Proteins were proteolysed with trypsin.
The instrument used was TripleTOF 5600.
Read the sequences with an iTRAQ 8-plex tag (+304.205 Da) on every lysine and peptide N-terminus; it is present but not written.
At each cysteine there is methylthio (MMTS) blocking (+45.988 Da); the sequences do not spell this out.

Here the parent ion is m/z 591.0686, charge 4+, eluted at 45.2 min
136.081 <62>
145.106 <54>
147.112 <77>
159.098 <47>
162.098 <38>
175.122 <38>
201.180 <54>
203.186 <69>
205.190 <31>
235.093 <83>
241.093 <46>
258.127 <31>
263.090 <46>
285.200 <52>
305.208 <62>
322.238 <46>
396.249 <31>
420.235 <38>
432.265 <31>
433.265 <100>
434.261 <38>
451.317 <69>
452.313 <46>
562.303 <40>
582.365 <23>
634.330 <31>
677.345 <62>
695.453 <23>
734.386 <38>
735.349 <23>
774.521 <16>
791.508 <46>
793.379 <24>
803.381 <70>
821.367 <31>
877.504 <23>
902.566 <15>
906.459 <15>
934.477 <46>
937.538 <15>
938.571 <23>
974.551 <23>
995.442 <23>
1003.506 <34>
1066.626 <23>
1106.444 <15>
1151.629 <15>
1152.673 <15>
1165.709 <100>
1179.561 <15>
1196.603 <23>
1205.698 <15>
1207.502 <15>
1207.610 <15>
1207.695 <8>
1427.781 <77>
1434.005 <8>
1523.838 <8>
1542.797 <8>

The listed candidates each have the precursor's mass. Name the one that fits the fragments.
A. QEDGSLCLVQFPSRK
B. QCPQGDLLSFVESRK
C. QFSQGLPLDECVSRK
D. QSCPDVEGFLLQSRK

Option A, QEDGSLCLVQFPSRK. b and y ions matched to peaks: 11 for A, 2 for B, 2 for C and 2 for D.

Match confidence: 0.99
Labelled peaks: 451.32 is y1+, 791.51 is y4+, 396.25 is y4++, 938.57 is y5+, 1066.63 is y6+, 1165.71 is y7+, 1427.78 is y9+, 433.27 is b1+, 562.30 is b2+, 677.35 is b3+, 934.48 is b6+, 1523.84 is y10-NH3+, 803.38 is b5-H2O+